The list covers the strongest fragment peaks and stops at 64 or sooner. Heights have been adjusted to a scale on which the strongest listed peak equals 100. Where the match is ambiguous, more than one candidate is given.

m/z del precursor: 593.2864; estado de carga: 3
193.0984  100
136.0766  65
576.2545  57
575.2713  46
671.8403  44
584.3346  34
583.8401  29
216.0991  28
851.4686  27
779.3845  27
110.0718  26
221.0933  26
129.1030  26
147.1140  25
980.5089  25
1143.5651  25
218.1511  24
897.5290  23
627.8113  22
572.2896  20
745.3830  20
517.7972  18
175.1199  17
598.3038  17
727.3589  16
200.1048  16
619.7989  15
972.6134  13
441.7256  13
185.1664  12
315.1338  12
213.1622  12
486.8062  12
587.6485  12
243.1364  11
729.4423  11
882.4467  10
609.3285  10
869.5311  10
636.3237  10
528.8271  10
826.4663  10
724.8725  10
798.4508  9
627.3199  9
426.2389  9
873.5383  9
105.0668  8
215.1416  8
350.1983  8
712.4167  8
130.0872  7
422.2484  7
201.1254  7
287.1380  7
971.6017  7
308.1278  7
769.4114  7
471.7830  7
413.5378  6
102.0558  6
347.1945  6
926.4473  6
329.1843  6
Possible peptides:
* GYSQAQYEGGKYVEAK (confidence 99%)
Molecular formula: C79H116N20O27; Monoisotopic mass: 1776.8319 Da; Precursor mass error: +3.1 ppm; Bonds covered: 11 of 15; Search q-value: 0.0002; Residues whose order the peaks leave open: G1-Y2, G9-K11, Y12-V13
Explained peaks: Imm-E at 102.0558, y1-H2O at 129.1030, y1-NH3 at 130.0872, Imm-Y at 136.0766, y1 at 147.1140, a2 at 193.0984, int QA at 200.1048, y2-NH3 at 201.1254, int SQ at 216.0991, y2 at 218.1511, b2 at 221.0933, int SQA at 287.1380, b3 at 308.1278, y3-H2O at 329.1843, y3 at 347.1945, y8++ at 426.2389, y10++ at 572.2896, y5 at 609.3285, y11-H2O++ at 627.3199, y11-NH3++ at 627.8113, y11++ at 636.3237, y12++ at 671.8403, y13-NH3++ at 727.3589, y14++ at 779.3845, y8 at 851.4686, y9 at 980.5089, y10 at 1143.5651

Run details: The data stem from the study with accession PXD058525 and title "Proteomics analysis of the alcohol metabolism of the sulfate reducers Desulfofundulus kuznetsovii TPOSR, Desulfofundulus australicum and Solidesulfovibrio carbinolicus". Sample details: material: cells; genotype: wild type; treatment: electron donor: ethanol; dose: 20 mM; medium: sulfate basal medium with cobalt and vitamin B12; time: mid-exponential phase. The digesting enzyme was trypsin. Spectra from Orbitrap Exploris 480, fragmentation method HCD.